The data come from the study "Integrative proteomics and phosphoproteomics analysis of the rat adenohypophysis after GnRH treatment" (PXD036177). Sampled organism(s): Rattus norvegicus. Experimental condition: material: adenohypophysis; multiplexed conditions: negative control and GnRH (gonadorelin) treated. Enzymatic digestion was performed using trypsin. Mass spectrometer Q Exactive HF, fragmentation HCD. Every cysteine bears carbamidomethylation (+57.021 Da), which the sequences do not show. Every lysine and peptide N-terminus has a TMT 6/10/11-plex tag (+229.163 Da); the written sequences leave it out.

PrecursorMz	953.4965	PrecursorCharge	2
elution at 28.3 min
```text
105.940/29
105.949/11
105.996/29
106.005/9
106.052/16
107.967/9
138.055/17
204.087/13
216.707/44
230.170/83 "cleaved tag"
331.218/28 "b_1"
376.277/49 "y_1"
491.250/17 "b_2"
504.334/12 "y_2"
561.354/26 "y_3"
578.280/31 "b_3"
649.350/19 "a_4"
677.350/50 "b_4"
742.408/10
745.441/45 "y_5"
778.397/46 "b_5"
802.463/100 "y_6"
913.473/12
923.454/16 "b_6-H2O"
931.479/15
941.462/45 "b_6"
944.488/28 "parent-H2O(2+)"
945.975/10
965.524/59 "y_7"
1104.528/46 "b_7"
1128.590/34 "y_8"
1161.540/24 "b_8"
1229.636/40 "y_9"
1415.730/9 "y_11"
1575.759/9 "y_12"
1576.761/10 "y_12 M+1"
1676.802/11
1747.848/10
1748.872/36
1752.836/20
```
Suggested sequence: TCSVTYYGPSGQK
Reliability: firm, 99%
Mods: only the fixed ones | Error: +4.0 ppm | Explained intensity: 73% | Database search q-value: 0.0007 | Order not shown by the fragments: P9-S10